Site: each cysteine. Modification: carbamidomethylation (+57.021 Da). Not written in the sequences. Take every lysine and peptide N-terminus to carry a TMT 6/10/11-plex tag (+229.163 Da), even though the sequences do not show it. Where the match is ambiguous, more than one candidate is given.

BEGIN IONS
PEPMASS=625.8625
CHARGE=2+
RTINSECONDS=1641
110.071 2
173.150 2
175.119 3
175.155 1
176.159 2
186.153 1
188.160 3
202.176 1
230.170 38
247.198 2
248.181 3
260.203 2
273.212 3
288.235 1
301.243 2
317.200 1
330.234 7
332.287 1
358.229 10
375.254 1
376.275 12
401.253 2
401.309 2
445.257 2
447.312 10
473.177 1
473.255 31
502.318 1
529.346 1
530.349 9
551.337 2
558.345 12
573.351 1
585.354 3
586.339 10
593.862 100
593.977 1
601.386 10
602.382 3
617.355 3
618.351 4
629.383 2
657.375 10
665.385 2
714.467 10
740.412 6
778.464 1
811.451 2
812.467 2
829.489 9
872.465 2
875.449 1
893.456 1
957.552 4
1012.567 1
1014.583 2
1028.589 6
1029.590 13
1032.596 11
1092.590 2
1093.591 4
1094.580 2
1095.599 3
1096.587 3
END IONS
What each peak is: 376.275 y1 +K, 447.312 y2 +A, 665.385 y4 +AM[Oxidation], 778.464 y5 +I, 358.229 b1 +Q, 473.255 b2 +D, 586.339 b3 +I, 657.375 b4 +A, 875.449 b6 +M[Oxidation]A, 530.349 y3-CH4SO, 601.386 y4-CH4SO, 714.467 y5-CH4SO, 740.412 b5-CH4SO, 811.451 b6-CH4SO, 330.234 a1, 445.257 a2, 558.345 a3, 629.383 a4, 593.862 precursor-CH4SO²⁺, 617.355 precursor-NH3²⁺, 230.170 intact tag
Leading candidate: QDIAM[Oxidation]AK
Conf.: firm
Modifications: oxidation on M5 | Theoretical neutral mass: 1249.7106 Da | Error: -0.1 ppm | Intensity explained: 70% | Measured neutral mass: 1249.710 Da

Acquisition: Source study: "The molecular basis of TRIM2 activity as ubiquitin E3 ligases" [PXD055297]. Species in the dataset: Homo sapiens and Mus musculus. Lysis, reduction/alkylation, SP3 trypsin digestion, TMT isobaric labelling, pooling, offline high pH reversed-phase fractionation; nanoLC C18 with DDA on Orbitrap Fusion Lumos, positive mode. Experimental condition: method: TMT isobaric labelling, high pH reversed-phase fractionation, nanoLC-MS/MS DDA; fraction: fraction 11. Digestion: trypsin. The peptide ions were fragmented by HCD.